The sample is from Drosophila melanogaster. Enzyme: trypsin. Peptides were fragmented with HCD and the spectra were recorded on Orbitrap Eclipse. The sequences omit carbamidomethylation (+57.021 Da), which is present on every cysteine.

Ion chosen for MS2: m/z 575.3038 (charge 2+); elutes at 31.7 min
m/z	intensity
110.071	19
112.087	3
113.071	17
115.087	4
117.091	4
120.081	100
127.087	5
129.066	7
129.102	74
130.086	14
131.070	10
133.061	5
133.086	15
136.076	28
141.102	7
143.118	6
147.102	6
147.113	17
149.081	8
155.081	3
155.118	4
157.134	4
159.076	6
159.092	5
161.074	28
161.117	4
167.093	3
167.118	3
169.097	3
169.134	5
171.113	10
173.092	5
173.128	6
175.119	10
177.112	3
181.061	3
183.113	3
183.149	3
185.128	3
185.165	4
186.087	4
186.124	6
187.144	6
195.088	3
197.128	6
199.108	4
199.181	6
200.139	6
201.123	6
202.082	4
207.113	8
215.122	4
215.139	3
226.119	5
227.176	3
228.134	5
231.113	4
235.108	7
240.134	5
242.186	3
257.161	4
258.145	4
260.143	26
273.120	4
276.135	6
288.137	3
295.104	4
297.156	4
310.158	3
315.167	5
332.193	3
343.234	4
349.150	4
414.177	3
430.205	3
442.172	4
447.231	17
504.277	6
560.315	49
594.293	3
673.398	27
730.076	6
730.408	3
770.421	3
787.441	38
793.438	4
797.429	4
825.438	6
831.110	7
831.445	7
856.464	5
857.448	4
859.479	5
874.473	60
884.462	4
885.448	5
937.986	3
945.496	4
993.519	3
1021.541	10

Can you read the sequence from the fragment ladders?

The uncharged mass of the precursor at m/z 575.3038 (2+) is 1148.593 Da.

We read the y series from the C-terminus, starting from water plus a proton (19.018):
y? 133.061: +114.043 = possibly N, or G + G
y? 447.231: +314.170 = a gap consistent with K + W
y? 560.315: +113.084 = L/I
y? 673.398: +113.083 = L/I
y? 787.441: +114.043 = N
y? 874.473: +87.032 = S
y? 1021.541: +147.068 = F
From the last y ion up to MH+: 128.06 = a gap consistent with Q, or A + G

b series from the N-terminal end, starting value H+ (1.007):
b? 129.066: +128.059 = a gap consistent with Q, or A + G
b? 276.135: +147.069 = F
b? 859.479: +583.344 = a stretch of undetermined residues

Given the precursor mass, the b ion at 859.479 and the y ion at 447.231 break bonds that are 156.10 apart: R
Given the precursor mass, the b ion at 859.479 and the y ion at 133.061 break bonds that are 158.07 apart: a gap consistent with A + S, or G + T

What the steps support is [gap 128.059]FSNLLR[gap 158.07][gap 114.043]; they leave the rest open. Each L may be isoleucine.

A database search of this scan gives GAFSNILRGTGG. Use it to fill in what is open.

- GA: calculated 128.059, observed 128.059
- GT: calculated 158.069, observed 158.07
- GG: calculated 114.043, observed 114.043
The peptide's calculated mass is 1148.594 Da.

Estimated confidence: secure
Assigned peaks: 112.087 (R-NH3 immonium); 120.081 (F immonium); 129.066 (b2); 133.061 (y2); 273.120 (y4-H2O); 276.135 (b3); 297.156 (int. SNI-H2O); 315.167 (int. SNI); 349.150 (int. FSN); 430.205 (y5-NH3); 447.231 (y5); 560.315 (y6); 673.398 (y7); 770.421 (y8-NH3); 787.441 (y8); 856.464 (y9-H2O); 857.448 (y9-NH3); 859.479 (b8); 874.473 (y9); 1021.541 (y10)